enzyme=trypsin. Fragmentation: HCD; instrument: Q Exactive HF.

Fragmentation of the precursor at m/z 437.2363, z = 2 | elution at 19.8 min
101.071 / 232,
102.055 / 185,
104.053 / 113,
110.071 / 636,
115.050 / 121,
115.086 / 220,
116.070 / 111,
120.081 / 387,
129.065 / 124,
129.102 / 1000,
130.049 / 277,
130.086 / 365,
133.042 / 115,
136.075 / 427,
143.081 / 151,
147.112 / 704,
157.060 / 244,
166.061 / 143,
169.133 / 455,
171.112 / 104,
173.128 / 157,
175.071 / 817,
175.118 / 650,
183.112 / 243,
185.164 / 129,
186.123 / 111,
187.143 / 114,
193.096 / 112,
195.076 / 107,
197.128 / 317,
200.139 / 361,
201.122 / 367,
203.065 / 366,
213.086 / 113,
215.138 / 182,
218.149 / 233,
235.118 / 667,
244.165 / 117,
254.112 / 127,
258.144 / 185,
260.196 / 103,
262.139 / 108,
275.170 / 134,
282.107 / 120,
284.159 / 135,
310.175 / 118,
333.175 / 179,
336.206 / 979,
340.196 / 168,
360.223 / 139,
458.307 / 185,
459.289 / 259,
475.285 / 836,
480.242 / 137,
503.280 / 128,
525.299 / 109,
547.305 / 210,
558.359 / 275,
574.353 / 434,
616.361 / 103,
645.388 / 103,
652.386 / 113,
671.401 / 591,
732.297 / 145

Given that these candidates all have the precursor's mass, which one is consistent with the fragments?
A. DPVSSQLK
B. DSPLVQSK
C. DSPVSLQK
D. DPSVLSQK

Answer: C

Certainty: 0.98
Fragment assignments: 147.11: y1; 275.17: y2; 475.29: y4; 574.35: y5; 671.40: y6; 336.21: y6^2+; 203.07: b2; 129.10: y1-H2O; 130.09: y1-NH3; 258.14: y2-NH3; 282.11: b3-H2O; 175.07: a2; 284.16: SPV internal; 525.30: PVSLQ internal; 101.07: Imm-Q